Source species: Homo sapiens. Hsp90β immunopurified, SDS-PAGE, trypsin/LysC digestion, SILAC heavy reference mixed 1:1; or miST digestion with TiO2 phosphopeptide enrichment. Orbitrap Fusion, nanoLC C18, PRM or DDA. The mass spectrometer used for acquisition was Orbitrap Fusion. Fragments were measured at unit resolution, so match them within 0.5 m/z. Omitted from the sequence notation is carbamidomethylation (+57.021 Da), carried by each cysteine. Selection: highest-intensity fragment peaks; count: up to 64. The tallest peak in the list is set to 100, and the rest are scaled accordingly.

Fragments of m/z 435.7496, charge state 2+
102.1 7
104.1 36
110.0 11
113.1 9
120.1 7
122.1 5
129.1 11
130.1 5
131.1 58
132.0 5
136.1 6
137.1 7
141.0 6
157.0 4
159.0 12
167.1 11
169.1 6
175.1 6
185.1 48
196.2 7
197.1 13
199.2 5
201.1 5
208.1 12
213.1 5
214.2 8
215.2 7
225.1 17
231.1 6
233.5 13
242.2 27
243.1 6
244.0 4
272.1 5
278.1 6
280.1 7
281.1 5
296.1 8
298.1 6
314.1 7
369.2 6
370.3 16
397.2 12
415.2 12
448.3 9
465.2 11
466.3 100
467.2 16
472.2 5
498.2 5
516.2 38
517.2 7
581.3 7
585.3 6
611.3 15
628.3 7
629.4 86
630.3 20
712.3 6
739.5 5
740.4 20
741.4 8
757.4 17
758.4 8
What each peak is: 185.1 is y1 +R[Label:13C(6)15N(4)], 314.1 is y2 +E, 415.2 is y3 +T, 516.2 is y4 +T, 629.4 is y5 +L, 757.4 is y6 +Q, 242.2 is b2 +LQ, 167.1 is y1-H2O, 296.1 is y2-H2O, 397.2 is y3-H2O, 498.2 is y4-H2O, 611.3 is y5-H2O, 739.5 is y6-H2O, 740.4 is y6-NH3, 370.3 is y6-H2O²⁺, 225.1 is b2-NH3, 214.2 is a2, 517.2 is y4 isotope, 630.3 is y5 isotope, 741.4 is y6-NH3 isotope, 758.4 is y6 isotope
Putative IDs:
- LQLTTER[Label:13C(6)15N(4)] (99%)
Chemical formula: C30[13C]6H65N7[15N]4O13
Calculated mass: 869.4846 Da
Source protein: Cullin-5 (CUL5, Q93034)
Position in protein: 692-698
Measured neutral mass: 869.485 Da